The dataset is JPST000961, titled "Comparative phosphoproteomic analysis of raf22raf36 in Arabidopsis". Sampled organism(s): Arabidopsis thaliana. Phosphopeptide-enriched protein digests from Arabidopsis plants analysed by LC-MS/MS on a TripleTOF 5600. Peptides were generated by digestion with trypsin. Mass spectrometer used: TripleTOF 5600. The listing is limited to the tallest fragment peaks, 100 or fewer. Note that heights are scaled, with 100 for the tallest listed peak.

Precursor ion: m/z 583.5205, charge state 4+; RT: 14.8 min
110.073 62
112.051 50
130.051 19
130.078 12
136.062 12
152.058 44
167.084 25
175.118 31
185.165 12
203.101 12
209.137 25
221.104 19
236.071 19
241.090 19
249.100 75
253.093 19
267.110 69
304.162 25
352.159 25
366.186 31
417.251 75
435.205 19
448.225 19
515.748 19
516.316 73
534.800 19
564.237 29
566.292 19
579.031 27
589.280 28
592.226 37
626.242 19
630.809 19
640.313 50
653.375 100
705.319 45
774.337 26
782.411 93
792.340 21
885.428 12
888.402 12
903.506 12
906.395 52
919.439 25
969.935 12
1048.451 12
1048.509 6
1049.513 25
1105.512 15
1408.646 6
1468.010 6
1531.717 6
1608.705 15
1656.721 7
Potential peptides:
1) EEVDHISNETEEHEHVLER | 99%
Mods: none
Formula: C96H147N29O39
Precursor mass error: +5.1 ppm
Backbone bonds with an ion: 9 of 18
Observed mass: 2330.053 Da
Order not shown by the fragments: E1-I6, S7-T10, E12-H13
Peaks accounted for: 653.38 = y5, 782.41 = y6, 417.25 = y3, 516.32 = y4, 267.11 = internal EH, 110.07 = H immonium, 906.40 = b8-H2O, 705.32 = b6-H2O, 592.23 = b5-H2O, 175.12 = y1, 589.28 = y9^2, 304.16 = y2, 352.16 = internal VDH, 792.34 = b7-H2O, 253.09 = internal DH, 515.75 = y8-H2O^2, 630.81 = y10-H2O^2, 1608.71 = y13, 1048.51 = y8